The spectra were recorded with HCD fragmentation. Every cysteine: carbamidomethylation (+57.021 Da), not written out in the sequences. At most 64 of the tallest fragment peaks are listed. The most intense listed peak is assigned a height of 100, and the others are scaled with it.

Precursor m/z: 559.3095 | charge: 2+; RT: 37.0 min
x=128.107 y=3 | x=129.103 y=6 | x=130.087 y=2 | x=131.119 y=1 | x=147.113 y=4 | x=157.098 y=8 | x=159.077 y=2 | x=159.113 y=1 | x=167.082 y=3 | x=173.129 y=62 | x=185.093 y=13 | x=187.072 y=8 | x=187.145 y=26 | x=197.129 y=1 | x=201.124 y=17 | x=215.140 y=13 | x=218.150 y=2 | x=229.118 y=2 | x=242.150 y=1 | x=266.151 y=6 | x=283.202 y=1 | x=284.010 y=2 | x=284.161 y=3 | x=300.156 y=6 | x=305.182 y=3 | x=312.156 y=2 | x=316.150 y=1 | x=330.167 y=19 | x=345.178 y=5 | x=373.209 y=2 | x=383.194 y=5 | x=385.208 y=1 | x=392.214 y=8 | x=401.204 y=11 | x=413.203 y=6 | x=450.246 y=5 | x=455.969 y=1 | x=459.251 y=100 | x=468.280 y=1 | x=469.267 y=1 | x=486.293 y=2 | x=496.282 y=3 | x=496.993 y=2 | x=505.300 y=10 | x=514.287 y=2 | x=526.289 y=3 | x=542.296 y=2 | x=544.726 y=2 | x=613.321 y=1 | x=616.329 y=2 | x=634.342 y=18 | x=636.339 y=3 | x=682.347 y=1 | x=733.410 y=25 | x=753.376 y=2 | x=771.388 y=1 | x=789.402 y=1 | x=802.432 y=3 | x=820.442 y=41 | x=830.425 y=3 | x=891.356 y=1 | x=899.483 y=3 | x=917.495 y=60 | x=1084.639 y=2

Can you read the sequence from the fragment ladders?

Neutral precursor mass: 1116.604 Da, from m/z 559.3095 at charge 2+.

y ions, from the C-terminus, starting at water plus a proton (19.018):
y1 147.113: +128.095 = K
y2 218.150: +71.037 = A
y3 305.182: +87.032 = S
y4 392.214: +87.032 = S
y5 505.300: +113.086 = L/I
y6 634.342: +129.042 = E
y7 733.410: +99.068 = V
y8 820.442: +87.032 = S
y9 917.495: +97.053 = P
From: last y ion; to: whole peptide (MH+); difference: 200.12 = maybe L/I + S, or T + V; order not shown

The b ions, taken from the N-terminus, build up from a proton (1.007):
b2 201.124: +200.117 = maybe L/I + S, or T + V; order not shown
b4 385.208: +184.084 = maybe P + S; order not shown
b6 613.321: +228.113 = maybe D + L/I, or E + V, or M + P; order not shown

These steps get as far as [200.117]PSVELSSAK, leaving the gaps open. I and L are not distinguished.

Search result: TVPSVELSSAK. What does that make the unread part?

200.117 = TV (calculated 200.116)
Calculated mass 1116.603 Da; observed 1116.604 Da.

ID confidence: 0.99
Annotated peaks:
147.11: y(1)
218.15: y(2)
305.18: y(3)
392.21: y(4)
505.30: y(5)
634.34: y(6)
733.41: y(7)
820.44: y(8)
917.50: y(9)
459.25: y(9)²⁺
201.12: b(2)
385.21: b(4)
613.32: b(6)
129.10: y(1)-H2O
130.09: y(1)-NH3
616.33: y(6)-H2O
802.43: y(8)-H2O
899.48: y(9)-H2O
450.25: y(9)-H2O²⁺
173.13: a(2)
157.10: internal PS-CO
159.08: internal SA
167.08: internal PS-H2O
185.09: internal PS
197.13: internal VP
229.12: internal VE
266.15: internal VPS-H2O
284.16: internal VPS
312.16: internal ELS-H2O
316.15: internal SVE
330.17: internal ELS
413.20: internal PSVE
526.29: internal PSVEL